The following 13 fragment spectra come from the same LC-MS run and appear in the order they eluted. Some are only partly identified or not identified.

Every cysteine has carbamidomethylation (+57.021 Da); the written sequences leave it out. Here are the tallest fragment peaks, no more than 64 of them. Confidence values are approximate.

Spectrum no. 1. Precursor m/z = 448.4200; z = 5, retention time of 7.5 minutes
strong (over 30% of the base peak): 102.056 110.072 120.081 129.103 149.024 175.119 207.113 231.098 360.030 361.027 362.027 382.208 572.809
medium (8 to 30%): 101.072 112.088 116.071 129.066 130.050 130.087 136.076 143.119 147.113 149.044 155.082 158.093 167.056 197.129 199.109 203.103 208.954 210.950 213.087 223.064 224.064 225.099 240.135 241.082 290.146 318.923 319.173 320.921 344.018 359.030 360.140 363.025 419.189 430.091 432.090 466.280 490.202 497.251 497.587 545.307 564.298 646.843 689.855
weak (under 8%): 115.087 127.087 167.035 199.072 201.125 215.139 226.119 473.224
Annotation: {"175.119": "y1 +R", "290.146": "y2 +D", "419.189": "y3 +E", "572.809": "y9 2+", "382.208": "y9 3+", "689.855": "y11 2+ +SF", "231.098": "b2 +TE", "360.140": "b3 +E", "473.224": "b4 +L", "158.093": "y1-NH3", "564.298": "y9-NH3 2+", "213.087": "b2-H2O", "203.103": "a2", "102.056": "imm. E", "112.088": "imm. R-NH3", "120.081": "imm. F"}
Call: TEELEEESFPERSKKEDR (90%)
Modifications: none | Chemical formula: C93H148N26O38 | Calculated monoisotopic mass: 2237.0448 Da | Species: Homo sapiens

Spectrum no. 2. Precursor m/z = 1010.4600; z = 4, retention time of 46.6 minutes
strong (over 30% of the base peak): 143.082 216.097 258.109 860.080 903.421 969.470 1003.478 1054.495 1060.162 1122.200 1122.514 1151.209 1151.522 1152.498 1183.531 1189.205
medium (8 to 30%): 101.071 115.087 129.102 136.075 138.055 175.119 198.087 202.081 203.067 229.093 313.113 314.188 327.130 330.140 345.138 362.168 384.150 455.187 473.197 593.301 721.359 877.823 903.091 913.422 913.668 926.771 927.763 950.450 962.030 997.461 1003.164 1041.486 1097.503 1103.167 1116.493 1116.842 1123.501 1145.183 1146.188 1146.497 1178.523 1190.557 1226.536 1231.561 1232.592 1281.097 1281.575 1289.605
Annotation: {"175.119": "y1 +R", "314.188": "y5 2+", "593.301": "y11 2+", "721.359": "y13 2+ +QQ", "1289.605": "y23 2+", "860.080": "y23 3+", "903.091": "y24 3+ +E", "926.771": "y25 3+ +A", "950.450": "y26 3+ +A", "969.470": "y27 3+ +G", "1060.162": "y30 3+ +GNT", "1103.167": "y31 3+ +E", "1189.205": "y34 3+ +NSG", "143.082": "b2 +AA", "258.109": "b3 +D", "345.138": "b4 +S", "473.197": "b5 +Q", "1281.097": "y23-NH3 2+", "327.130": "b4-H2O", "455.187": "b5-H2O", "115.087": "a2", "198.087": "int(SQ-H2O)", "202.081": "int(NS)", "203.067": "int(DS)", "216.097": "int(SQ)", "330.140": "int(SQN)", "101.071": "imm. Q", "903.421": "y24 3+ 13C"}
Call: AADSQNSGEGNTGAAESSFSQEVSREQQPSSASERQAPR at M+1 (90%)
Modifications: none | Chemical formula: C159H253N55O69 | Calculated monoisotopic mass: 4036.7979 Da | Species: Homo sapiens

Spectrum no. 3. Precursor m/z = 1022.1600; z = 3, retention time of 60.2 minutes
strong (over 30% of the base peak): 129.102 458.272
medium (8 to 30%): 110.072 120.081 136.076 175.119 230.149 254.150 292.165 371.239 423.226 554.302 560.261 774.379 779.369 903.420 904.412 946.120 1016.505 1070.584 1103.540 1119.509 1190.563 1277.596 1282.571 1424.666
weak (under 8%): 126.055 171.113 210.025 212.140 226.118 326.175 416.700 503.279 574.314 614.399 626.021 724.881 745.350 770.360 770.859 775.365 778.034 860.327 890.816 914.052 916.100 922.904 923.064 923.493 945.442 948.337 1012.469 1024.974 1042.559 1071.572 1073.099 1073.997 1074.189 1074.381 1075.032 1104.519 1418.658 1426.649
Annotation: {"175.119": "y1 +R", "371.239": "y3 +PV", "458.272": "y4 +S", "774.379": "y7 +NSD", "903.420": "y8 +E", "1016.505": "y9 +I", "1103.540": "y10 +S", "1190.563": "y11 +S", "1277.596": "y12 +S", "1424.666": "y13 +F", "945.442": "y26 3+", "230.149": "b2 +TK", "212.140": "b2-H2O", "423.226": "int(PPLD)", "110.072": "imm. H", "120.081": "imm. F", "136.076": "imm. Y"}
Call: TKPPLDHNASATDYKFSSSIENSDSPVR at M+1 (80%); alternatively TKPPLDHN[Deamidated]ASATDYKFSSSIENSDSPVR (10%)
Deamidation and a 13C precursor both add about 1 Da.
Species: Homo sapiens

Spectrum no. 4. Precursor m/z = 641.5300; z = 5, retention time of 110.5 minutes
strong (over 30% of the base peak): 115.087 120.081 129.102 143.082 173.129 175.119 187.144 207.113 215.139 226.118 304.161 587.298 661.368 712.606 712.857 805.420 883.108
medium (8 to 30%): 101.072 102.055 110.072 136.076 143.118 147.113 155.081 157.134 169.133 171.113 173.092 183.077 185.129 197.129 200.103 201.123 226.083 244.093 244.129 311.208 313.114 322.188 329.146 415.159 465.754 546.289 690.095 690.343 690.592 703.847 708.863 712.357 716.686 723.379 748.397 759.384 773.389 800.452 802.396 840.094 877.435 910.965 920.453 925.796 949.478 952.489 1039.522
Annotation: {"175.119": "y1 +R", "304.161": "y2 +E", "546.289": "y4 +LE", "465.754": "y7 2+ +RLD", "587.298": "y9 2+ +QD", "716.686": "y17 3+", "759.384": "y18 3+ +K", "802.396": "y19 3+ +E", "840.094": "y20 3+ +L", "883.108": "y21 3+ +E", "925.796": "y22 3+ +Q", "949.478": "y23 3+ +A", "143.082": "b2 +AA", "244.129": "b3 +T", "226.118": "b3-H2O", "115.087": "a2", "329.146": "int(AQE)", "101.072": "imm. Q", "102.055": "imm. E", "120.081": "imm. F"}
Call: AATLAQELEKFNRDQKADQDRLDLEER at M+1 (90%)
Modifications: none | Chemical formula: C134H220N42O49 | Calculated monoisotopic mass: 3201.6014 Da | Species: Homo sapiens

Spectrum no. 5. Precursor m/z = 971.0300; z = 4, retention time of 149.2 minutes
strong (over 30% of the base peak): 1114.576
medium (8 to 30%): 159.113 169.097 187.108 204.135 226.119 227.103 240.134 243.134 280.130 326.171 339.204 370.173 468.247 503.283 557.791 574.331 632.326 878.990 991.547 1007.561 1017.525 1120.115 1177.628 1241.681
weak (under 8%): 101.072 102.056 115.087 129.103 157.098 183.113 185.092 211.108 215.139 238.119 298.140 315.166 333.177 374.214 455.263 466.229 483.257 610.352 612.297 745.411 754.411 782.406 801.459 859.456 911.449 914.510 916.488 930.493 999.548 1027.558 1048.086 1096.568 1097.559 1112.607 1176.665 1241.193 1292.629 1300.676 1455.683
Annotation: {"204.135": "y2 +GK", "333.177": "y3 +E", "503.283": "y5 +GL", "632.326": "y6 +E", "745.411": "y7 +I", "859.456": "y8 +N", "930.493": "y9 +A", "1017.525": "y10 +S", "1114.576": "y11 +P", "557.791": "y11 2+", "1300.676": "y13 +SV", "187.108": "b2 +VS", "1007.561": "b21 2+", "1120.115": "b23 2+ +PQ", "1176.665": "b24 2+ +L", "129.103": "y1-H2O", "315.166": "y3-H2O", "1096.568": "y11-H2O", "1097.559": "y11-NH3", "169.097": "b2-H2O", "240.134": "b3-H2O", "466.229": "b5-H2O", "159.113": "a2", "157.098": "int(VG)", "185.092": "int(PS)", "215.139": "int(LT)", "226.119": "int(PQ)", "227.103": "int(PE)", "243.134": "int(LE)", "280.130": "int(APE-H2O)", "298.140": "int(APE)", "326.171": "int(PEV)", "339.204": "int(PQL)", "370.173": "int(PSAN)", "468.247": "int(PQLE)", "483.257": "int(PSANI)", "612.297": "int(PSANIE)", "101.072": "imm. Q", "102.056": "imm. E"}
Call: VSAPEVSVGHKGGKPGLTIQAPQLEVSVPSANIEGLEGK at M+1 (90%)
Modifications: none | Chemical formula: C170H283N47O56 | Calculated monoisotopic mass: 3879.0742 Da | Species: Homo sapiens

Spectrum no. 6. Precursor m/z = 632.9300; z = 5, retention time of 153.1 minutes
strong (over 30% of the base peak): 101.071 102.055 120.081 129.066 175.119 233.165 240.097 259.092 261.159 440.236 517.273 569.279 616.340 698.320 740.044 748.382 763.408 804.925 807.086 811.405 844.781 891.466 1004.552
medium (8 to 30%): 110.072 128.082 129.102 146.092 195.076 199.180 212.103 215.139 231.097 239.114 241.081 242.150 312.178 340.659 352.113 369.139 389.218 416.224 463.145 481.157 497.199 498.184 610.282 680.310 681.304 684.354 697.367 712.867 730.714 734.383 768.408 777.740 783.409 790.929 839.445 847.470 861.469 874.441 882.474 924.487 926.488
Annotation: {"175.119": "y1 +R", "312.178": "y2 +H", "440.236": "y3 +Q", "569.279": "y4 +E", "698.320": "y5 +E", "811.405": "y6 +L", "924.487": "y7 +L", "389.218": "y9 3+ +LQ", "783.409": "y18 3+", "807.086": "y19 3+ +A", "844.781": "y20 3+ +L", "882.474": "y21 3+ +L", "680.310": "y5-H2O", "340.659": "y5-H2O 2+", "239.114": "b2-H2O", "240.097": "b2-NH3", "369.139": "b3-NH3", "497.199": "b4-H2O", "498.184": "b4-NH3", "610.282": "b5-H2O", "101.071": "a1", "231.097": "int(EE-CO)", "241.081": "int(EE-H2O)", "242.150": "int(QL)", "259.092": "int(EE)", "102.055": "imm. E", "110.072": "imm. H"}
Call: QQEELLAEENQRLREQLQLLEEQHR at M+1 (90%)
Modifications: none | Chemical formula: C132H219N43O47 | Calculated monoisotopic mass: 3158.6069 Da | Species: Homo sapiens

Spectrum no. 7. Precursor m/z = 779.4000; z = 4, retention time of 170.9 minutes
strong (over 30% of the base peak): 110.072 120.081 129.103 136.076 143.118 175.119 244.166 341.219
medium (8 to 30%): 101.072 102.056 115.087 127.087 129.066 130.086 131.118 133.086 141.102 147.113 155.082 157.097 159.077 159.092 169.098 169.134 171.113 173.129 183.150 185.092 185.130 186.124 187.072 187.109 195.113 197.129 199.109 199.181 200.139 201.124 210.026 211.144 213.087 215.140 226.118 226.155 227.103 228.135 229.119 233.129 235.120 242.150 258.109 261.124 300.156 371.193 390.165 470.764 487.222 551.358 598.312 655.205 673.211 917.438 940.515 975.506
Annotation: {"147.113": "y1 +K", "244.166": "y2 +P", "341.219": "y3 +P", "551.358": "y5 +PI", "940.515": "y8 +PYE", "470.764": "y8 2+", "171.113": "b2 +GI", "129.103": "y1-H2O", "130.086": "y1-NH3", "226.155": "y2-H2O", "143.118": "a2", "371.193": "int(LQE)", "390.165": "int(EPY)", "487.222": "int(PEPY)", "101.072": "imm. Q", "102.056": "imm. E", "110.072": "imm. H", "120.081": "imm. F", "136.076": "imm. Y"}
Call: GILQELFLNKESPHEPDPEPYEPIPPK at M+1 (45%); alternatively GILQELFLN[Deamidated]KESPHEPDPEPYEPIPPK (10%); alternatively another sequence or form (45%)

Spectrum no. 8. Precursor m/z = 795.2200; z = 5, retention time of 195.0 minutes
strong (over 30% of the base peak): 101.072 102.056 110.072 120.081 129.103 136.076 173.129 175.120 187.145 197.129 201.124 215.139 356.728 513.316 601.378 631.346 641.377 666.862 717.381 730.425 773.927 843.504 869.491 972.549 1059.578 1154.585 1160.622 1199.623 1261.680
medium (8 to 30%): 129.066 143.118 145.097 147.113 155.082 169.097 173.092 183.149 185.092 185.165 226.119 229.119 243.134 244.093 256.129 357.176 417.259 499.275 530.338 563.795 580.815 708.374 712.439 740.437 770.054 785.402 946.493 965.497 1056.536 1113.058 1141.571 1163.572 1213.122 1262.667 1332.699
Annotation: {"175.120": "y1 +R", "417.259": "y3 +NK", "530.338": "y4 +I", "601.378": "y5 +A", "730.425": "y6 +E", "843.504": "y7 +L", "972.549": "y8 +E", "1059.578": "y9 +S", "1160.622": "y10 +T", "580.815": "y10 2+", "1261.680": "y11 +T", "631.346": "y11 2+", "1332.699": "y12 +A", "666.862": "y12 2+", "717.381": "y13 2+ +T", "773.927": "y14 2+ +L", "513.316": "b4", "641.377": "b5 +Q", "740.437": "b6 +V", "869.491": "b7 +E", "499.275": "b8 2+ +Q", "563.795": "b9 2+ +E", "1113.058": "b19 2+", "1163.572": "b20 2+ +T", "1213.122": "b21 2+ +V", "708.374": "y13-H2O 2+", "1154.585": "b20-H2O 2+", "145.097": "int(TA-CO)", "155.082": "int(TA-H2O)", "173.092": "int(TA)", "173.129": "int(TV-CO)", "187.145": "int(LT-CO)", "197.129": "int(LT-H2O)", "201.124": "int(TV)", "215.139": "int(LT)", "229.119": "int(LD)", "243.134": "int(EL)", "244.093": "int(DQ)", "357.176": "int(LDQ)", "101.072": "imm. Q", "102.056": "imm. E"}
Call: KRLDQVEQELNELRETEGGTVLTATTSELEAINKR at M+1 (90%)
Modifications: none | Chemical formula: C166H284N50O62 | Calculated monoisotopic mass: 3970.0607 Da | Species: Homo sapiens

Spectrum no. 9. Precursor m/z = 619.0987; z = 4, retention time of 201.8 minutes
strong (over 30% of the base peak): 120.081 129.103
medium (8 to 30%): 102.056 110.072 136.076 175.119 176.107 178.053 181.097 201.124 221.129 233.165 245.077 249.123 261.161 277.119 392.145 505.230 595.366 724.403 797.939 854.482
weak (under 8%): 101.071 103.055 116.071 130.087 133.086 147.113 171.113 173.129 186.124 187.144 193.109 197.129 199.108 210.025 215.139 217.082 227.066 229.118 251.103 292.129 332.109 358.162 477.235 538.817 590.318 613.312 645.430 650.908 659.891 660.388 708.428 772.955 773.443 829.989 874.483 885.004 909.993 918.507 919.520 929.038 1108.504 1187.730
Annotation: {"147.113": "y1 +K", "645.430": "y5", "1187.730": "y10", "708.428": "y12 2+ +DL", "772.955": "y13 2+ +E", "261.161": "b2 +IF", "505.230": "b4 +ED", "129.103": "y1-H2O", "130.087": "y1-NH3", "233.165": "a2", "477.235": "a4", "358.162": "int(EDI)", "392.145": "int(FED)", "102.056": "imm. E", "120.081": "imm. F"}
Call: IFEDIPTLEDLAETLKKEKLK (90%)
Modifications: none | Chemical formula: C113H189N25O36 | Calculated monoisotopic mass: 2472.3727 Da | Species: Homo sapiens

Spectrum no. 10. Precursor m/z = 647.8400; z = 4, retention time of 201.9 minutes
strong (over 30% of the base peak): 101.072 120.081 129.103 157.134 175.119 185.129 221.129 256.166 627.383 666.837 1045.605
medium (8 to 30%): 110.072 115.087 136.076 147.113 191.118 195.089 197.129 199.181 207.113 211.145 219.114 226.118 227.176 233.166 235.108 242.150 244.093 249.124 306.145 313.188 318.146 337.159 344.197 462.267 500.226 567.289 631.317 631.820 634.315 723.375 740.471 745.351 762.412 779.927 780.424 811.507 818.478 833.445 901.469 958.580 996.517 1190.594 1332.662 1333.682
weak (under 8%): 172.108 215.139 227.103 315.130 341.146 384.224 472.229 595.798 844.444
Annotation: {"175.119": "y1 +R", "462.267": "y4 +ISS", "634.315": "y6 +GD", "762.412": "y7 +K", "833.445": "y8 +A", "996.517": "y9 +Y", "567.289": "y10 2+ +H", "1190.594": "y11 +G", "595.798": "y11 2+", "631.317": "y12 2+ +A", "1332.662": "y13 +A", "666.837": "y13 2+", "723.375": "y14 2+ +I", "779.927": "y15 2+ +L", "844.444": "y16 2+ +Q[Deamidated]", "185.129": "b2 +IA", "256.166": "b3 +A", "901.469": "b9", "157.134": "a2", "191.118": "int(AF-CO)", "195.089": "int(GH)", "199.181": "int(LI-CO)", "207.113": "int(YA-CO)", "219.114": "int(AF)", "227.176": "int(LI)", "235.108": "int(YA)", "242.150": "int(LQ)", "313.188": "int(ALQ)", "384.224": "int(AALQ)", "101.072": "imm. Q", "110.072": "imm. H", "120.081": "imm. F", "136.076": "imm. Y", "631.820": "y12 2+ 13C", "780.424": "y15 2+ 13C"}
Call: IAALQAFADQ[Deamidated]LIAAGHYAKGDISSR (60%); alternatively IAALQ[Deamidated]AFADQLIAAGHYAKGDISSR (35%)
Localization is not certain.
Species: Homo sapiens

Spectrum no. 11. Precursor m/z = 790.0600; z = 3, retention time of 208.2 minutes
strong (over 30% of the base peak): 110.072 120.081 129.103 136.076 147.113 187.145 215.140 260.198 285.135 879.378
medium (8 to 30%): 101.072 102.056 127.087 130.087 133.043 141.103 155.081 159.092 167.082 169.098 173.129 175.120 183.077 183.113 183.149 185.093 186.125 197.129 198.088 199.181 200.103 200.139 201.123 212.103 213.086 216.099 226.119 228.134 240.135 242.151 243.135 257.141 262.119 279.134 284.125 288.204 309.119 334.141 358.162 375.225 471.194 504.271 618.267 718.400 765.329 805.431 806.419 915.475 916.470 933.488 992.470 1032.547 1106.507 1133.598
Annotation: {"147.113": "y1 +K", "260.198": "y2 +I", "375.225": "y3 +D", "504.271": "y4 +E", "718.400": "y6 +TI", "805.431": "y7 +S", "933.488": "y8 +Q", "1032.547": "y9 +V", "1133.598": "y10 +T", "285.135": "b2 +HF", "471.194": "b4 +GE", "618.267": "b5 +F", "765.329": "b6 +F", "879.378": "b7 +N", "992.470": "b8 +L", "1106.507": "b9 +N", "129.103": "y1-H2O", "130.087": "y1-NH3", "915.475": "y8-H2O", "916.470": "y8-NH3", "257.141": "a2", "173.129": "int(TV-CO)", "183.113": "int(TV-H2O)", "187.145": "int(TI-CO)", "197.129": "int(TI-H2O)", "198.088": "int(QS-H2O)", "200.139": "int(NL-CO)", "201.123": "int(TV)", "215.140": "int(TI)", "216.099": "int(QS)", "228.134": "int(NL)", "243.135": "int(IE)", "262.119": "int(FN)", "334.141": "int(FGE)", "358.162": "int(IED)", "101.072": "imm. Q", "102.056": "imm. E", "110.072": "imm. H", "120.081": "imm. F"}
Call: HFGEFFNLNQTVQSTIEDIK at M+1 (90%)
Modifications: none | Chemical formula: C107H159N27O34 | Calculated monoisotopic mass: 2366.1543 Da | Species: Homo sapiens

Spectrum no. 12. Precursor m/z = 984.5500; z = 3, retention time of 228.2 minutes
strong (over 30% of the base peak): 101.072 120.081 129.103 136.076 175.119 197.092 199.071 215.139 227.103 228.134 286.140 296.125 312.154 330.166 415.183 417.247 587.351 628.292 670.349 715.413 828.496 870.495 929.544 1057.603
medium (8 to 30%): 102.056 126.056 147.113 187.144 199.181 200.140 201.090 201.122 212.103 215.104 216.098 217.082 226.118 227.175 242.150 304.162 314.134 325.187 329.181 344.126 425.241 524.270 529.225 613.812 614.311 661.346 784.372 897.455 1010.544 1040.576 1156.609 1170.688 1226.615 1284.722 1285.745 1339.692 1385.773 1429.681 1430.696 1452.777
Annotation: {"175.119": "y1 +R", "304.162": "y2 +E", "417.247": "y3 +L", "587.351": "y5 +GI", "715.413": "y6 +Q", "828.496": "y7 +I", "929.544": "y8 +T", "1057.603": "y9 +Q", "1170.688": "y10 +L", "1284.722": "y11 +N", "1385.773": "y12 +T", "217.082": "b2 +ES", "330.166": "b3 +L", "1226.615": "b11", "613.812": "b11 2+", "1339.692": "b12 +L", "670.349": "b12 2+", "1452.777": "b13 +L", "1040.576": "y9-NH3", "199.071": "b2-H2O", "312.154": "b3-H2O", "425.241": "b4-H2O", "661.346": "b12-H2O 2+", "102.056": "a1", "187.144": "int(LT-CO)", "199.181": "int(LL-CO)", "200.140": "int(NL-CO)", "201.122": "int(SL)", "215.139": "int(LT)", "216.098": "int(TN)", "227.175": "int(LL)", "228.134": "int(NL)", "242.150": "int(LQ)", "329.181": "int(LTN)", "101.072": "imm. Q", "614.311": "b11 2+ 13C"}
Call: ESLLAEQRGQNLLLTNLQTIQGILER at M+1 (90%)
Modifications: none | Chemical formula: C127H220N38O42 | Calculated monoisotopic mass: 2949.6247 Da | Species: Homo sapiens

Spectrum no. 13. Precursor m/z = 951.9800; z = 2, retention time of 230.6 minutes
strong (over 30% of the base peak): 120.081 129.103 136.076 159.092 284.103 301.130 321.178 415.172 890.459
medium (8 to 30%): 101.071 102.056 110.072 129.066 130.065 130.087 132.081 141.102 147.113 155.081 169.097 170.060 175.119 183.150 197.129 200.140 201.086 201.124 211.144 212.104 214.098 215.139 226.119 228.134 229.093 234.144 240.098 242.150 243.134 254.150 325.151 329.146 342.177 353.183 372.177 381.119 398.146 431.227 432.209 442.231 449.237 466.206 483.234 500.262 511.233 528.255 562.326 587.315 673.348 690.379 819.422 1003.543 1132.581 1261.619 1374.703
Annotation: {"147.113": "y1 +K", "234.144": "y2 +S", "321.178": "y3 +S", "449.237": "y4 +Q", "562.326": "y5 +L", "690.379": "y6 +Q", "819.422": "y7 +E", "890.459": "y8 +A", "1003.543": "y9 +I", "1132.581": "y10 +E", "1261.619": "y11 +E", "1374.703": "y12 +L", "301.130": "b2 +WN", "415.172": "b3 +N", "528.255": "b4 +L", "129.103": "y1-H2O", "130.087": "y1-NH3", "431.227": "y4-H2O", "432.209": "y4-NH3", "673.348": "y6-NH3", "284.103": "b2-NH3", "398.146": "b3-NH3", "511.233": "b4-NH3", "500.262": "a4", "200.140": "int(NL-CO)", "201.086": "int(AE)", "215.139": "int(LE-CO)", "228.134": "int(NL)", "229.093": "int(NN)", "242.150": "int(QL)", "243.134": "int(LE)", "329.146": "int(AEQ)", "342.177": "int(NNL)", "372.177": "int(LEE)", "442.231": "int(IAEQ)", "101.071": "imm. Q", "102.056": "imm. E", "159.092": "imm. W"}
Call: WNNLLEEIAEQLQSSK at M+1 (90%)
Modifications: none | Chemical formula: C83H132N22O29 | Calculated monoisotopic mass: 1900.9531 Da | Species: Homo sapiens

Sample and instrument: Source species: Homo sapiens. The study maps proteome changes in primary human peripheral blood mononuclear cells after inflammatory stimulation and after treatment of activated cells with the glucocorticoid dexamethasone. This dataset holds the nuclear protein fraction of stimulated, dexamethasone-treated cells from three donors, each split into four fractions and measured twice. Sample details: material: peripheral blood mononuclear cells; treatment: inflammatory stimulation plus dexamethasone; extract: nuclear proteins; method: Q Exactive LC-MS/MS. Enzyme: trypsin. Fragmentation by HCD.